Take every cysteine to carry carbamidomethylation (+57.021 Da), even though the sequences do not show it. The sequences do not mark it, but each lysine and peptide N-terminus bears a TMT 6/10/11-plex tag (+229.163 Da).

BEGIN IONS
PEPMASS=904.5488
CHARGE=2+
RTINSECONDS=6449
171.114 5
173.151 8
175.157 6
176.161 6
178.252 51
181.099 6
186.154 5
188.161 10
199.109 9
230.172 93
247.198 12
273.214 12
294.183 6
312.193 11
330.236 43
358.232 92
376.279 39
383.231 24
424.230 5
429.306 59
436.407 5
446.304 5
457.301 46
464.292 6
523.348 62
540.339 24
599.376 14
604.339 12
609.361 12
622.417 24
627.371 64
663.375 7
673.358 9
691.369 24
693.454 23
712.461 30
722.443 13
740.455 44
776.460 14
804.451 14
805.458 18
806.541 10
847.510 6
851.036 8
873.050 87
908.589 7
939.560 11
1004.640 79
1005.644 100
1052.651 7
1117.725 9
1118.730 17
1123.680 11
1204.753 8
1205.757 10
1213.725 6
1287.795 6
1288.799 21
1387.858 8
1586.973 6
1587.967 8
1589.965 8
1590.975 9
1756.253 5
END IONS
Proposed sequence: QVM[+15.9949]SIPTLAVFK
Probability: 99%
Not ruled out: none close
Modified residues: oxidation on M3
Calculated monoisotopic mass: 1807.0683 Da
Precursor error: +8.1 ppm
Explained intensity: 60%
Backbone bonds with an ion: 10 of 11
Protein match: Thioredoxin (Dhaf_3584, B8FQR4)
Residues: 73-84
Protein's organism: Desulfitobacterium hafniense
Specificity: one end was not made by the enzyme
Annotated peaks: 230.172 is intact tag; 294.183 is IPT-H2O internal; 312.193 is IPT internal; 330.236 is a1; 358.232 is b1; 376.279 is y1; 383.231 is PTLA internal; 429.306 is a2; 457.301 is b2; 523.348 is y2; 540.339 is b3-CH4SO; 604.339 is b3; 622.417 is y3; 627.371 is b4-CH4SO; 663.375 is a4; 673.358 is b4-H2O; 691.369 is b4; 693.454 is y4; 740.455 is b5-CH4SO; 776.460 is a5; 804.451 is b5; 806.541 is y5; 1004.640 is y7; 1117.725 is y8; 1204.753 is y9; 1205.757 is y9 iso1; 1287.795 is y10-CH4SO

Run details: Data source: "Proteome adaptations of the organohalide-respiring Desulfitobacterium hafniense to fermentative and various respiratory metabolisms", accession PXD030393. The sample was prepared from Desulfitobacterium hafniense DCB-2. Recorded for this sample: strain: DCB-2; material: cells; extract: OFF-Gel peptide fraction; fraction: 12. Enzymatic digestion was performed using trypsin. For these measurements the instrument was Orbitrap Fusion Lumos and fragmentation was done by HCD.